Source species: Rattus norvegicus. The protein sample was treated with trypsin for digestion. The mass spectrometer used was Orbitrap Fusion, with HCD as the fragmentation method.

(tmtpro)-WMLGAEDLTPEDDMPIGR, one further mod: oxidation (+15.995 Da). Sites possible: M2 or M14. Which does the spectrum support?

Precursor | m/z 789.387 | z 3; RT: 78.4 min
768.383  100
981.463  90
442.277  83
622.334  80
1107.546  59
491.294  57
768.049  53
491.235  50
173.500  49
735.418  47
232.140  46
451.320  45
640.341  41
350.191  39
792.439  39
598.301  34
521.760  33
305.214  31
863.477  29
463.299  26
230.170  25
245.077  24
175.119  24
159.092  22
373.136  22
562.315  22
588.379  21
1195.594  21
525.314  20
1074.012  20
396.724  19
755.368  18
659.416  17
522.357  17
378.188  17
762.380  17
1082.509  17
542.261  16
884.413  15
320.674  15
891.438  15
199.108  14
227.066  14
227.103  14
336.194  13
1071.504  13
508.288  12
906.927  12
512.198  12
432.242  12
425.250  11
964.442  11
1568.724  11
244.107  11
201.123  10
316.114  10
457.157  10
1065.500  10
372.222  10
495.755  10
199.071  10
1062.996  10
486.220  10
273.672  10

The ion evidence from b2 at 622.334, b3 at 735.418 and b7 at 1107.546 matches a modified M14 and not a modification on M2. The modification resides on M14; written in full, (tmtpro)-WMLGAEDLTPEDDM(ox)PIGR.

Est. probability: 90%
Fragment matches:
175.119 y1
232.140 y2
442.277 y4
491.294 b1
622.334 b2
735.418 b3
792.439 b4
863.477 b5
1107.546 b7
425.250 y4-NH3
525.314 y5-CH4SO
640.341 y6-CH4SO
755.368 y7-CH4SO
884.413 y8-CH4SO
981.463 y9-CH4SO
1082.509 y10-CH4SO
1195.594 y11-CH4SO
463.299 a1
768.049 prec-CH4SO^3
316.114 AED internal
373.136 GAED internal
457.157 PEDD internal
159.092 Imm-W
305.214 tag ion
768.383 prec-CH4SO^3 13C